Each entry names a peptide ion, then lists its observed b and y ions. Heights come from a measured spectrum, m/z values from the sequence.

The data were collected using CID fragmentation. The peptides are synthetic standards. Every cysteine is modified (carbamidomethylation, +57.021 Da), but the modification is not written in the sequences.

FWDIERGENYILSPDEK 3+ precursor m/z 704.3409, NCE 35
276.155 : 40 "y2+" | 334.155 : 130 "b2+" | 391.182 : 20 "y3+" | 401.221 : 30 "y7++" | 449.182 : 60 "b3+" |
488.235 : 110 "y4+" | 517.241 : 20 "b8++" | 539.774 : 20 "y9++" | 562.266 : 30 "b4+" | 574.262 : 90 "b9++" |
575.267 : 420 "y5+" | 604.296 : 20 "y10++" | 655.794 : 540 "b10++" | 688.351 : 910 "y6+" | 691.309 : 20 "b5+" |
712.336 : 130 "b11++" | 768.878 : 200 "b12++" | 775.378 : 140 "y13++" | 801.435 : 230 "y7+" | 812.394 : 70 "b13++" |
831.920 : 150 "y14++" | 847.410 : 30 "b6+" | 889.434 : 1000 "y15++" | 918.434 : 30 "b15++" | 964.499 : 50 "y8+" |
982.955 : 60 "b16++" | 1033.474 : 40 "b8+" | 1078.542 : 20 "y9+" | 1147.517 : 40 "b9+" | 1310.580 : 80 "b10+" |
1423.664 : 20 "b11+"

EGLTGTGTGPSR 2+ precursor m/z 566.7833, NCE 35
175.119 : 20 "y1+" | 187.071 : 80 "b2+" | 262.151 : 160 "y2+" | 287.651 : 10 "y6++" | 300.155 : 110 "b3+" |
359.204 : 310 "y3+" | 401.203 : 150 "b4+" | 416.225 : 710 "y4+" | 417.209 : 250 "y9++" | 458.225 : 70 "b5+" |
473.751 : 140 "y10++" | 502.262 : 30 "y11++" | 517.273 : 290 "y5+" | 559.272 : 80 "b6+" | 574.294 : 620 "y6+" |
616.294 : 20 "b7+" | 675.342 : 330 "y7+" | 717.341 : 50 "b8+" | 732.363 : 1000 "y8+" | 774.363 : 30 "b9+" |
833.411 : 690 "y9+" | 871.416 : 90 "b10+" | 946.495 : 20 "y10+" | 958.448 : 10 "b11+"

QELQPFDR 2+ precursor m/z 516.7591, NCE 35
175.119 : 21 "y1+" | 258.108 : 43 "b2+" | 290.146 : 21 "y2+" | 371.193 : 85 "b3+" | 499.251 : 106 "b4+" |
534.267 : 1000 "y4+" | 662.326 : 85 "y5+" | 775.410 : 85 "y6+"

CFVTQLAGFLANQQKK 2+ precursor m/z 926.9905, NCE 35
308.106 : 55 "b2+" | 403.266 : 73 "y3+" | 407.175 : 200 "b3+" | 488.782 : 36 "y8++" | 508.222 : 109 "b4+" |
517.293 : 55 "y9++" | 531.325 : 73 "y4+" | 552.812 : 73 "y10++" | 609.354 : 55 "y11++" | 636.281 : 127 "b5+" |
645.368 : 273 "y5+" | 673.383 : 36 "y12++" | 716.405 : 400 "y6+" | 723.907 : 200 "y13++" | 749.365 : 146 "b6+" |
773.441 : 327 "y14++" | 820.402 : 146 "b7+" | 829.489 : 400 "y7+" | 846.975 : 200 "y15++" | 853.938 : 164 "b15++" |
877.424 : 127 "b8+" | 976.557 : 255 "y8+" | 1024.492 : 182 "b9+" | 1033.579 : 1000 "y9+" | 1104.616 : 945 "y10+" |
1137.576 : 164 "b10+" | 1208.613 : 127 "b11+" | 1217.700 : 436 "y11+" | 1322.656 : 18 "b12+" | 1345.759 : 146 "y12+" |
1446.806 : 182 "y13+" | 1450.715 : 36 "b13+" | 1545.875 : 91 "y14+" | 1578.773 : 36 "b14+" | 1706.868 : 36 "b15+"

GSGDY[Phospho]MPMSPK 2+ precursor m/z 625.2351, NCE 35
244.166 : 170 "y2+" | 317.109 : 90 "b4+" | 331.198 : 240 "y3+" | 462.238 : 40 "y4+" | 467.184 : 30 "y7++" |
524.698 : 130 "y8++" | 553.208 : 1000 "y9++" | 559.291 : 740 "y5+" | 560.139 : 410 "b5+" | 596.724 : 240 "y10++" |
690.331 : 380 "y6+" | 691.179 : 230 "b6+" | 788.232 : 40 "b7+" | 919.273 : 120 "b8+" | 933.361 : 250 "y7+" |
1006.305 : 130 "b9+" | 1048.388 : 90 "y8+" | 1103.357 : 60 "b10+" | 1105.409 : 90 "y9+"

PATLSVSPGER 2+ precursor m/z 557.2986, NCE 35
169.097 : 60 "b2+" | 175.119 : 20 "y1+" | 270.145 : 200 "b3+" | 361.183 : 10 "y3+" | 366.188 : 30 "y7++" |
383.229 : 210 "b4+" | 458.236 : 400 "y4+" | 470.261 : 150 "b5+" | 473.254 : 20 "y9++" | 508.772 : 10 "y10++" |
545.268 : 470 "y5+" | 569.329 : 80 "b6+" | 644.336 : 480 "y6+" | 656.361 : 70 "b7+" | 731.368 : 1000 "y7+" |
844.452 : 240 "y8+" | 939.478 : 20 "b10+" | 945.500 : 420 "y9+" | 1016.537 : 60 "y10+"

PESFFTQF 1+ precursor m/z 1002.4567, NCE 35
294.145 : 10 "y2+" | 314.135 : 60 "b3+" | 395.193 : 40 "y3+" | 461.203 : 120 "b4+" | 542.261 : 80 "y4+" |
608.271 : 310 "b5+" | 689.329 : 70 "y5+" | 709.319 : 220 "b6+" | 776.361 : 90 "y6+" | 837.378 : 1000 "b7+" |
905.404 : 10 "y7+"

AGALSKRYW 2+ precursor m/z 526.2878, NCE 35
200.103 : 185 "b3+" | 205.097 : 296 "y1+" | 264.661 : 37 "b6++" | 313.187 : 74 "b4+" | 326.682 : 37 "y4++" |
342.711 : 111 "b7++" | 368.160 : 241 "y2+" | 370.198 : 148 "y5++" | 400.219 : 74 "b5+" | 424.243 : 481 "b8++" |
426.740 : 1000 "y6++" | 462.259 : 444 "y7++" | 490.769 : 833 "y8++" | 652.357 : 333 "y4+" | 684.415 : 111 "b7+" |
739.389 : 778 "y5+" | 847.478 : 259 "b8+" | 852.473 : 204 "y6+" | 923.510 : 74 "y7+"

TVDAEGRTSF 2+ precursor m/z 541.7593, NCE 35
166.086 : 50 "y1+" | 201.123 : 210 "b2+" | 253.118 : 50 "y2+" | 316.150 : 130 "b3+" | 354.166 : 50 "y3+" |
365.180 : 10 "b7++" | 387.187 : 90 "b4+" | 415.704 : 30 "b8++" | 441.701 : 110 "y8++" | 459.220 : 250 "b9++" |
491.235 : 40 "y9++" | 510.267 : 210 "y4+" | 516.230 : 150 "b5+" | 567.289 : 360 "y5+" | 573.251 : 10 "b6+" |
696.331 : 230 "y6+" | 729.353 : 100 "b7+" | 767.368 : 160 "y7+" | 830.400 : 80 "b8+" | 882.395 : 1000 "y8+" |
917.432 : 140 "b9+"

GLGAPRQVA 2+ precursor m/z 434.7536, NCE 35
171.113 : 80 "b2+" | 228.134 : 110 "b3+" | 285.672 : 60 "y5++" | 299.171 : 410 "b4+" | 321.190 : 20 "y6++" |
349.701 : 160 "y7++" | 390.230 : 520 "b8++" | 396.224 : 10 "b5+" | 406.243 : 90 "y8++" | 570.336 : 1000 "y5+" |
641.373 : 40 "y6+" | 680.384 : 30 "b7+" | 698.394 : 270 "y7+" | 779.452 : 20 "b8+"

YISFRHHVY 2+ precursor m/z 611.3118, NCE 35
182.081 : 80 "y1+" | 277.155 : 20 "b2+" | 281.150 : 20 "y2+" | 356.188 : 20 "y5++" | 364.187 : 10 "b3+" |
418.208 : 50 "y3+" | 429.722 : 20 "y6++" | 471.241 : 290 "b7++" | 473.238 : 80 "y7++" | 511.255 : 390 "b4+" |
520.775 : 1000 "b8++" | 529.780 : 270 "y8++" | 555.267 : 40 "y4+" | 667.356 : 40 "b5+" | 804.415 : 80 "b6+" |
858.437 : 20 "y6+" | 941.474 : 60 "b7+" | 945.469 : 90 "y7+" | 1040.542 : 200 "b8+"

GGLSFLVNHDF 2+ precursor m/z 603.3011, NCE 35
228.134 : 70 "b3+" | 281.113 : 158 "y2+" | 315.166 : 140 "b4+" | 316.145 : 53 "y5++" | 372.687 : 35 "y6++" |
418.172 : 140 "y3+" | 446.222 : 193 "y7++" | 462.235 : 246 "b5+" | 463.248 : 158 "b9++" | 489.738 : 193 "y8++" |
520.762 : 702 "b10++" | 532.215 : 930 "y4+" | 546.280 : 421 "y9++" | 574.790 : 263 "y10++" | 575.319 : 947 "b6+" |
631.283 : 1000 "y5+" | 674.387 : 404 "b7+" | 744.367 : 702 "y6+" | 788.430 : 105 "b8+" | 891.436 : 474 "y7+" |
925.489 : 298 "b9+" | 978.468 : 368 "y8+" | 1040.516 : 281 "b10+" | 1091.552 : 70 "y9+"